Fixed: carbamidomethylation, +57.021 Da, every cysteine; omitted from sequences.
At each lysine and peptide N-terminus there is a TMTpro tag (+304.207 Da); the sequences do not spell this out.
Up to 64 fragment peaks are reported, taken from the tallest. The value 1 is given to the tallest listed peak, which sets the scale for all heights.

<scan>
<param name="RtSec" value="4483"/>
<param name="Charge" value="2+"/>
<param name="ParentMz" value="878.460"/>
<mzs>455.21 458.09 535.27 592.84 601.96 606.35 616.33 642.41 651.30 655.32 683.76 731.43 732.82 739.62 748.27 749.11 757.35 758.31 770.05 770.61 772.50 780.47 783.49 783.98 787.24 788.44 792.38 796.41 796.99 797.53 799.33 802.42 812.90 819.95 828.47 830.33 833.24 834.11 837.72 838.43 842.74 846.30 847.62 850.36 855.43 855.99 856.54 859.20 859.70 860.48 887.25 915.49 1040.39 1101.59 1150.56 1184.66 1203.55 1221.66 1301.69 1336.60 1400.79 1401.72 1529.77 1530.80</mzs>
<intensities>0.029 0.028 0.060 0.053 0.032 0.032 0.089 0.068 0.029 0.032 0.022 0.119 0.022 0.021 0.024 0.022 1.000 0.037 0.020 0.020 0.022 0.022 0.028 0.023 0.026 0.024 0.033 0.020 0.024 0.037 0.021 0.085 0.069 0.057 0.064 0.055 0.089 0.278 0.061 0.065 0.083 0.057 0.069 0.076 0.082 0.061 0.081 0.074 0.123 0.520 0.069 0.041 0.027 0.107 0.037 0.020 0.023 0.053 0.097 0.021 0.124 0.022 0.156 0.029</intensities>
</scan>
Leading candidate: DDAPVLADTVVEHA
Match probability: 0.99
Alternatives: none
Mods: only the fixed ones; Explained intensity: 25%; Bonds covered: 10 of 13; Protein match: Putative (R)-specific enoyl-CoA hydratase (KY5_2366c, A0A291Q7H6); Location: 271-284; Organism: Streptomyces formicae
Fragment assignments: 455.21 (y4), 535.27 (b2), 606.35 (b3), 655.32 (y6), 802.42 (b5), 834.11 (b13^2), 915.49 (b6), 1101.59 (b8), 1150.56 (y11), 1184.66 (b9-H2O), 1203.55 (y12-H2O), 1221.66 (y12), 1301.69 (b10), 1336.60 (y13), 1400.79 (b11), 1401.72 (b11 iso1), 1529.77 (b12), 1530.80 (b12 iso1)

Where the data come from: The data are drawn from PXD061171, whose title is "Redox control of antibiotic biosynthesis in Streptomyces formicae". The biological material was derived from Streptomyces formicae. Recorded for this sample: material: whole-cell biomass; medium: SFM agar; time: 5 days growth. Digest: trypsin. Acquisition details: instrument Orbitrap Eclipse, fragmentation CID. Fragment masses are of low resolution, good to about 0.5 m/z.